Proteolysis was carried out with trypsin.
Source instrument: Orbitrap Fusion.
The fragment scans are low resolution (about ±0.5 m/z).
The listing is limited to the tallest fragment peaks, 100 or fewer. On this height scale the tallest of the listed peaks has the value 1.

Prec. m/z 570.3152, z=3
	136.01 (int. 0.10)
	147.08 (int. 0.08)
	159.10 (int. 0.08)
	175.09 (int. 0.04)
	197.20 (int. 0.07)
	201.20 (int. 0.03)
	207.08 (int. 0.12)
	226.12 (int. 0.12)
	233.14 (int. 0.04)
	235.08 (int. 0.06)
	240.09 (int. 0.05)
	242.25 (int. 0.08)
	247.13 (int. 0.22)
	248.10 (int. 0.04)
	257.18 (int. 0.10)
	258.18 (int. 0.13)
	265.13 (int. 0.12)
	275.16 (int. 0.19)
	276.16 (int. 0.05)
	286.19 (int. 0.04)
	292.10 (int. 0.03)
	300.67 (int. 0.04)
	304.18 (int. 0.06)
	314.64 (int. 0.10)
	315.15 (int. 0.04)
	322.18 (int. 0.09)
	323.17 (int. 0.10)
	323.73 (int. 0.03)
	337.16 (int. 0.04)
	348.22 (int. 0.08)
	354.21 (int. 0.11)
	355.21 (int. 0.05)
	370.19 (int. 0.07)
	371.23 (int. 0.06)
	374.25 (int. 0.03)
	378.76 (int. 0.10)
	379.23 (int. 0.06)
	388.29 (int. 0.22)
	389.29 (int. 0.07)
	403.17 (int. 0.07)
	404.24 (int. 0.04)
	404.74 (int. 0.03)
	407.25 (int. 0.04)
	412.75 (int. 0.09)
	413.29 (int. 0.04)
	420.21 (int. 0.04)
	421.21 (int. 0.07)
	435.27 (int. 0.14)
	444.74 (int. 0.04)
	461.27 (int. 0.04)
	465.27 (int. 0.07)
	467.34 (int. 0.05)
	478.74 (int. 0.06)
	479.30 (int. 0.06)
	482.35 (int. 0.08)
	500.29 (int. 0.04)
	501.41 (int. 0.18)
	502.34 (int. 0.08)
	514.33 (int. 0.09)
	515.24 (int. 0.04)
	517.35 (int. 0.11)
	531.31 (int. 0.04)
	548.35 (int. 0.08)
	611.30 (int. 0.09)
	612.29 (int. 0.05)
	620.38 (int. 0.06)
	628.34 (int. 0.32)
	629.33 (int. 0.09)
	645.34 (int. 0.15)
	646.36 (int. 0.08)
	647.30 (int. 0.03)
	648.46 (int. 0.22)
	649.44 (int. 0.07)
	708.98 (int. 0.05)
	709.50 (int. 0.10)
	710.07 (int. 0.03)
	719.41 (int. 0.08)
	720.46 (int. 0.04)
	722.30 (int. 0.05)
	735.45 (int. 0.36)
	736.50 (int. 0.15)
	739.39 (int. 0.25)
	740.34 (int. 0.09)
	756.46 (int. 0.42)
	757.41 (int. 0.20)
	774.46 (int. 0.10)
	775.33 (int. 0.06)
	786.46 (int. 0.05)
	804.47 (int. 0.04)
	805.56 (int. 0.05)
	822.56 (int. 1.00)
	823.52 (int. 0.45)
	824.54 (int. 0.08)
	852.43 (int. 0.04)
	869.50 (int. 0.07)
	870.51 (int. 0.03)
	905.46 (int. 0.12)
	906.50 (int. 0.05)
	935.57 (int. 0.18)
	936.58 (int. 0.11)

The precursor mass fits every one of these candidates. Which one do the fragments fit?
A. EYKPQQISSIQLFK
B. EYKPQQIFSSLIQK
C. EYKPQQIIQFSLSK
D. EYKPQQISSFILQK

D, peptide EYKPQQISSFILQK. Matched b and y ion counts: 13 for A, 13 for B, 12 for C and 15 for D.

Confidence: 0.99
Explained peaks: y1+ = 147.08 | y3+ = 388.29 | y4+ = 501.41 | y5+ = 648.46 | y6+ = 735.45 | y7+ = 822.56 | y8+ = 935.57 | b3+ = 421.21 | b6+ = 774.46 | b9++ = 531.31 | y2-H2O+ = 257.18 | y2-NH3+ = 258.18 | b4-H2O+ = 500.29 | b5-H2O+ = 628.34 | b6-H2O+ = 756.46 | b7-H2O+ = 869.50 | b7-H2O++ = 435.27 | a2+ = 265.13 | y2+ or b2-H2O+ = 275.16 | immonium Y = 136.01 | y3+ isotope = 389.29 | y4+ isotope = 502.34 | y5+ isotope = 649.44 | y6+ isotope = 736.50 | b6+ isotope = 775.33 | y7+ isotope = 823.52 | y8+ isotope = 936.58